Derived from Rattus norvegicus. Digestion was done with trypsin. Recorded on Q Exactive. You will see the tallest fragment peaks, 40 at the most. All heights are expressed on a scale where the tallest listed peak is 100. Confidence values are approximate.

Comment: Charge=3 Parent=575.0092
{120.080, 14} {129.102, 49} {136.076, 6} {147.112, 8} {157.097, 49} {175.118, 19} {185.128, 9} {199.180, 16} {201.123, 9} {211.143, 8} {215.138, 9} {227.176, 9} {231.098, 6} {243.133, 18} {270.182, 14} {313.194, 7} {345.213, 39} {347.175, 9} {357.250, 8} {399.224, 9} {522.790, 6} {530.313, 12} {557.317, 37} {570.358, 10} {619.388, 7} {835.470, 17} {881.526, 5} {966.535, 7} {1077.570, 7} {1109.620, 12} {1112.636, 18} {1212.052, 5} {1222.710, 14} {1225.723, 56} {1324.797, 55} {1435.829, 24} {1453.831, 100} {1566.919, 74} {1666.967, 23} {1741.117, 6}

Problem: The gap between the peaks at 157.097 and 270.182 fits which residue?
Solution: Here the gap is 113.085, a match for leucine or isoleucine (L/I) with its residue mass of 113.084.

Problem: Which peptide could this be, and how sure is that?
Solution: (+43.01)-LLEVLSGERLPKPTK (85%); else none of these (15%)

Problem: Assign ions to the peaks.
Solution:
- 129.102: a1
- 147.112: y1
- 157.097: b1
- 201.123: internal LS
- 211.143: internal LP
- 215.138: internal LE-CO
- 243.133: internal LE
- 270.182: b2
- 345.213: y3
- 399.224: b3
- 570.358: y5
- 1112.636: y10
- 1225.723: y11
- 1324.797: y12
- 1435.829: y13-H2O
- 1453.831: y13
- 1566.919: y14

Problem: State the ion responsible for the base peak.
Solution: mz=1453.831; ion=y13; description=the last 13 residues (EVLSGERLPKPTK), charge 1+